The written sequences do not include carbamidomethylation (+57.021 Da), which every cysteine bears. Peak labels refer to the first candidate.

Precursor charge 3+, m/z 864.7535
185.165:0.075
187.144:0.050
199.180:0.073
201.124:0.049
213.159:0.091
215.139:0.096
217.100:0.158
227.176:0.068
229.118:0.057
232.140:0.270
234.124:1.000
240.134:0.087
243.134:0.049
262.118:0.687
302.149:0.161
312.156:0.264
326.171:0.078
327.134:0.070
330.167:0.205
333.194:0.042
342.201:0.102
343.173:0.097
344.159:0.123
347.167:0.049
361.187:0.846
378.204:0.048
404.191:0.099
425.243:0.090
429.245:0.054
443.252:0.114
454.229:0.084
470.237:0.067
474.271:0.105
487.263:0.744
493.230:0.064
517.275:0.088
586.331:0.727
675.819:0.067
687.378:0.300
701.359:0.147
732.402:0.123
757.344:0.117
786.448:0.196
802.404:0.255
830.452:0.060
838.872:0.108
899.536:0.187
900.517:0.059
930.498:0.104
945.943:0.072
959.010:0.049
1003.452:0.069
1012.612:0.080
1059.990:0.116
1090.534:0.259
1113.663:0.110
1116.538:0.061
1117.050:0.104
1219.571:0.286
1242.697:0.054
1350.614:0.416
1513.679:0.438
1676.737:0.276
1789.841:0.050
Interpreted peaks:
y4	487.263
y5	586.331
y6	701.359
y7	802.404
y8	930.498
y9	1090.534
y10	1219.571
y11	1350.614
y11++	675.819
y12	1513.679
y12++	757.344
y13	1676.737
y13++	838.872
y14	1789.841
y15++	945.943
y16++	1003.452
y17++	1059.990
y18++	1116.538
b2	262.118
b3	361.187
b4	474.271
y4-NH3	470.237
b3-H2O	343.173
b3-NH3	344.159
a2	234.124
a3	333.194
int VL-CO	185.165
int TL-CO	187.144
int LL-CO	199.180
int LD-CO	201.124
int VL	213.159
int TL	215.139
int LL	227.176
int LD	229.118
int DVP	312.156
int YY	327.134
int LDT	330.167
int LLD	342.201
int TLY	378.204
int LLDT	443.252
int DTLY	493.230
Candidate peptides:
* NFVLLDTLYYMECKTDVPNTR (99%)
PTMs: only the fixed ones
Molecular formula: C115H178N28O36S2
Calculated monoisotopic mass: 2591.2400 Da
Matched intensity: 77%
Bond coverage: 16 of 20
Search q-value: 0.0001
Source protein: Sushi domain-containing protein (DPMN_097607, A0A9D4R5W0)
Taxon: Dreissena polymorpha

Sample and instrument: Sample from Dreissena polymorpha. Digested with trypsin. The instrument in this experiment was Q Exactive HF.